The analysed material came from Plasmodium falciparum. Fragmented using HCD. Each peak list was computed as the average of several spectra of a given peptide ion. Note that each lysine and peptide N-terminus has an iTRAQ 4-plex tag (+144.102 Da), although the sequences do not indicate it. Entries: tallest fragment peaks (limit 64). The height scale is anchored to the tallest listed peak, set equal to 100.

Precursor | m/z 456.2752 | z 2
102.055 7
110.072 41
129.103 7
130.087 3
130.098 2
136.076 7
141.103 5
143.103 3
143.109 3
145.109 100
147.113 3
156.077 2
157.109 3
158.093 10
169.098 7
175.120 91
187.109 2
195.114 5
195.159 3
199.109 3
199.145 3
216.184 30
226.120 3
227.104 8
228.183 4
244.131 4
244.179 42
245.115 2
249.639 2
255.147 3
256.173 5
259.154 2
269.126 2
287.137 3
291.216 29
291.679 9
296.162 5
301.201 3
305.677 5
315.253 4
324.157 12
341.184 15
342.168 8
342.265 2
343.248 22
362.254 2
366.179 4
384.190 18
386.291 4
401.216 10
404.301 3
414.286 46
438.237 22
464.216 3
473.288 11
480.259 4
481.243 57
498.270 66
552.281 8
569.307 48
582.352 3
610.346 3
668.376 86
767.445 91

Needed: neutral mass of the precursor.
910.536 Da, calculated as (m/z − 1.00728) × 2.

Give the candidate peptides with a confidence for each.
VVAPPER
Confidence in the match: secure

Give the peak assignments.
102.06 immonium E | 141.10 int. AP-CO | 145.11 cleaved tag | 157.11 y1-H2O | 158.09 y1-NH3 | 169.10 int. AP | 175.12 y1 | 195.11 int. PP | 199.11 int. PE-CO | 216.18 a1 | 227.10 int. PE | 244.18 b1 | 249.64 y4^2 | 287.14 y2-NH3 | 315.25 a2 | 324.16 int. PPE | 343.25 b2 | 384.19 y3-NH3 | 386.29 a3 | 401.22 y3 | 414.29 b3 | 480.26 y4-H2O | 481.24 y4-NH3 | 498.27 y4 | 552.28 y5-NH3 | 569.31 y5 | 668.38 y6

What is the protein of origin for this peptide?
Actin-1 (ACT1, Q8I4X0), residues 330 to 336.

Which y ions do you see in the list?
y1, y3, y4, y5 and y6.

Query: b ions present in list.
b1, b2 and b3.

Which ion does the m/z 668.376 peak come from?
Ion y6 is the peak at m/z 668.376: the last 6 residues (VAPPER), charge 1+.